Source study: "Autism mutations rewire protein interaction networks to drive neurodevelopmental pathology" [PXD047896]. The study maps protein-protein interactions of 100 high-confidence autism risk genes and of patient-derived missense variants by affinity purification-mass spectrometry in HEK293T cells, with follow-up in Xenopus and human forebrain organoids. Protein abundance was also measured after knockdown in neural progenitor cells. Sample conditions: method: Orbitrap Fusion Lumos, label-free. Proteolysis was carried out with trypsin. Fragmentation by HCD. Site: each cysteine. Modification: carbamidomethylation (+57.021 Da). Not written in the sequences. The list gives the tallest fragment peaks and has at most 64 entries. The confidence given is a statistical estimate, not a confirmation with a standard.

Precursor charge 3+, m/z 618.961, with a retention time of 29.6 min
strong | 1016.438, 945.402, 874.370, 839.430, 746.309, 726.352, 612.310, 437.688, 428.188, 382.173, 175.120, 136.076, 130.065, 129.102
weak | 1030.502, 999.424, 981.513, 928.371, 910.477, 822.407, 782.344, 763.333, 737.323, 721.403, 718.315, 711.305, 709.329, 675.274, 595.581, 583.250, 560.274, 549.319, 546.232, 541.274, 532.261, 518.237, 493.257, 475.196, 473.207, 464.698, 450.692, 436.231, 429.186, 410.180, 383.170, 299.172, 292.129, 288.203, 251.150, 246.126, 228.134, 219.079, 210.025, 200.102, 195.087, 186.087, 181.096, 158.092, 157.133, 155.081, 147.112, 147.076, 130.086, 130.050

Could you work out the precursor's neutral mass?
1853.861 Da. Working: subtract the proton mass 1.00728 from the m/z, then multiply by 3.

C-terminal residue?
Q, that is, glutamine.

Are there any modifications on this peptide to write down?
No, there is none to report.

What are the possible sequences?
YSSHAEAQAAINALHGSQ
Conf.: very high, 99%

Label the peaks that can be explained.
y1-NH3	130.050
imm Y	136.076
y1	147.076
internal-NA-CO	158.092
internal-NA	186.087
internal-HG	195.087
internal-AQ	200.102
internal-IN	228.134
internal-LH	251.150
internal-AIN	299.172
internal-SSHA	383.170
y4-H2O	410.180
y4	428.188
internal-NALH	436.231
b8++	437.688
b9-NH3++	464.698
b9++	473.207
b4	475.196
a5	518.237
y5	541.274
b5	546.232
y6	612.310
b6	675.274
y7-NH3	709.329
a7	718.315
y7	726.352
b7	746.309
y8-NH3	822.407
y8	839.430
b8	874.370
y9	910.477
b9-NH3	928.371
b9	945.402
y10	981.513
b10-NH3	999.424
b10	1016.438

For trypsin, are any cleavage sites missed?
Count: 0.

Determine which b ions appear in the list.
b4, b5, b6, b7, b8, b9 and b10.

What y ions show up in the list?
y1, y4, y5, y6, y7, y8, y9 and y10.